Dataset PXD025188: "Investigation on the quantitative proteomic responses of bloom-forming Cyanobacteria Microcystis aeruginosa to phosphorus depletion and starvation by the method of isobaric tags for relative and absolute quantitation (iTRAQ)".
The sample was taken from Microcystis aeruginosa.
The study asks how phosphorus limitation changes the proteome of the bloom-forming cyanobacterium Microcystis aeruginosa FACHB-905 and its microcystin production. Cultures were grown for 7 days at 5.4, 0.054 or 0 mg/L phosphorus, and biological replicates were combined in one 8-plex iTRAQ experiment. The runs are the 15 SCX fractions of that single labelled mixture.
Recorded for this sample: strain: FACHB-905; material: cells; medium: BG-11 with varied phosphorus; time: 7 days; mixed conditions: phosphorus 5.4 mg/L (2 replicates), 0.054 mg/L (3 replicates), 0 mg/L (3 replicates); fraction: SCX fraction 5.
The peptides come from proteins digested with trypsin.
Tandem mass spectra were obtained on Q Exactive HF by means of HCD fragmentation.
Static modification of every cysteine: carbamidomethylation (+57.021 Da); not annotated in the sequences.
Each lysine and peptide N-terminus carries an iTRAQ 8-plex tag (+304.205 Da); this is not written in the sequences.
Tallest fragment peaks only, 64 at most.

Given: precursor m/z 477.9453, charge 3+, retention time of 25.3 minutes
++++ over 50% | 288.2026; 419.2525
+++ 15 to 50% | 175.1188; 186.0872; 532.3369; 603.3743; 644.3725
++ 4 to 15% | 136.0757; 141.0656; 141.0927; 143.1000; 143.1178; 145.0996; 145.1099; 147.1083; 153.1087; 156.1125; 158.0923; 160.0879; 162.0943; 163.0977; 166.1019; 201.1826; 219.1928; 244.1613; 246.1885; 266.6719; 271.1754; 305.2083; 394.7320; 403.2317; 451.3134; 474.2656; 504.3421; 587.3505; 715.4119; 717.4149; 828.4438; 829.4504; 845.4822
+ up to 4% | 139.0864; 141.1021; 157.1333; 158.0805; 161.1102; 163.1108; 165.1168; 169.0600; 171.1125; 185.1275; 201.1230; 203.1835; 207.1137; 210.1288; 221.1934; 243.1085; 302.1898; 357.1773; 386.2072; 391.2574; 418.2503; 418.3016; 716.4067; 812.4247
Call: NLANAGIADIR
Confidence: 99%
Elemental formula: C54[13C]7H106N19[15N]O19
Monoisotopic mass: 1430.8148 Da
Error: -0.5 ppm
Share of listed intensity explained: 69%
Protein match: Small ribosomal subunit protein uS3 (rpsC, B0JHZ7)
Protein positions: 46-56
Order taken from the database: none
Identified fragments:
mz,ion
288.2026,y2
419.2525,b1
532.3369,b2
175.1188,y1
644.3725,y6
603.3743,b3
186.0872,AN internal
504.3421,a2
829.4504,y8
158.0923,y1-NH3
474.2656,y4
717.4149,b4
271.1754,y2-NH3
715.4119,y7
143.1178,GI-CO internal
587.3505,y5
403.2317,y3
828.4438,b6-NH3
845.4822,b6
243.1085,NAG internal
812.4247,y8-NH3
391.2574,a1
357.1773,GIAD internal
386.2072,y3-NH3
171.1125,GI internal
185.1275,LA internal
157.1333,LA-CO internal